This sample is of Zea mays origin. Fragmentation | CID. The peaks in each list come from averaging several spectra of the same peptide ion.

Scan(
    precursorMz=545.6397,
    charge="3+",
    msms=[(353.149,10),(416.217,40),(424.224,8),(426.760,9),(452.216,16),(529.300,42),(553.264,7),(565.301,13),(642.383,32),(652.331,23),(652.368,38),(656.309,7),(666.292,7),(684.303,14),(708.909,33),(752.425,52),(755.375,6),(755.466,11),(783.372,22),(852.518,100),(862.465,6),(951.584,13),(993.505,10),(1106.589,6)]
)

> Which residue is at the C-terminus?
Arginine [R].

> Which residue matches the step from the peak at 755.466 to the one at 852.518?
The gap is 97.052, which matches proline (P), residue mass 97.053.

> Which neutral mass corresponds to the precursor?
By the relation M = (m/z − 1.00728) × 3, M is 1633.897 Da.

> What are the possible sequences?
MSIGASHVPILLGPSR
How sure: 0.99
Next best: -

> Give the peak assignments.
internal-GASH at 353.149, y4 at 416.217, y8^2+ at 426.760, y5 at 529.300, y6 at 642.383, y13^2+ at 652.368, a7 at 656.309, b7-H2O at 666.292, b7 at 684.303, y14^2+ at 708.909, y15^2+ at 752.425, a8 at 755.375, y7 at 755.466, b8 at 783.372, y8 at 852.518, y9 at 951.584, b10 at 993.505, b11 at 1106.589